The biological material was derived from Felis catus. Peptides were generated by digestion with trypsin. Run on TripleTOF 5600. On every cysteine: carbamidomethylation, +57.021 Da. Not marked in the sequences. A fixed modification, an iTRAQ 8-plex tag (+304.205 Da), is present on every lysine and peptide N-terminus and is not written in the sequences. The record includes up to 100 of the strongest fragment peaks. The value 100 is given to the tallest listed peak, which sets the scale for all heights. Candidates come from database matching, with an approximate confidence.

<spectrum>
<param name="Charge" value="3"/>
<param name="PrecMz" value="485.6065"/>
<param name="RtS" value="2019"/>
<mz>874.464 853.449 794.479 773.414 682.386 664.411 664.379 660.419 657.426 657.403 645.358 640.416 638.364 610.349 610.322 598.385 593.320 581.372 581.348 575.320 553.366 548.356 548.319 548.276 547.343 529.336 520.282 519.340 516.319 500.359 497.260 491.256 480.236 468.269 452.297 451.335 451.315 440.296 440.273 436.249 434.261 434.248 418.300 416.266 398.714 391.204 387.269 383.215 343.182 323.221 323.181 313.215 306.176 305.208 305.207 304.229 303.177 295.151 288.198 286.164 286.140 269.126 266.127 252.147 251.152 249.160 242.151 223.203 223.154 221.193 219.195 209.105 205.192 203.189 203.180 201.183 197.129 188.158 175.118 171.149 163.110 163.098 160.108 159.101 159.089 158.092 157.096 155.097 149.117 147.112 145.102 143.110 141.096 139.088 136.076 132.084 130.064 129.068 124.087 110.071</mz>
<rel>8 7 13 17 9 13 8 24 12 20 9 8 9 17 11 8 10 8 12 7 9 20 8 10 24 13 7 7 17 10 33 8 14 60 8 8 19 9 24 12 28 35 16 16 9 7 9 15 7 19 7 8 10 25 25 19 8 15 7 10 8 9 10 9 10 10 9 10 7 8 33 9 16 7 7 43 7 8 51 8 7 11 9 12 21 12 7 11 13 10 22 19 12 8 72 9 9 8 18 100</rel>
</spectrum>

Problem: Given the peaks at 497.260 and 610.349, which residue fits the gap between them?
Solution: The spacing comes out at 113.089. That corresponds to leucine or isoleucine (L/I), residue mass 113.084.

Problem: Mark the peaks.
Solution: 175.118 [y1 +R], 383.215 [y3 +AH], 497.260 [y4 +N], 610.349 [y5 +L], 773.414 [y6 +Y], 874.464 [y7 +T], 468.269 [b1 +Y], 581.372 [b2 +L], 158.092 [y1-NH3], 295.151 [y2-NH3], 480.236 [y4-NH3], 593.320 [y5-NH3], 664.411 [b3-H2O], 440.273 [a1], 553.366 [a2], 110.071 [immonium H], 136.076 [immonium Y]

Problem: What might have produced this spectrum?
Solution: YLTYLNAHR
Estimated probability: 0.99

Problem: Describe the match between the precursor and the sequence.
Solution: That is an error of -0.5 ppm, since the calculated m/z is 485.6068.

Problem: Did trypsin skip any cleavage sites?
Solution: None present.

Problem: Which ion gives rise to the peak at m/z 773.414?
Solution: That peak, m/z 773.414, is y6: the last 6 residues (YLNAHR), charge 1+.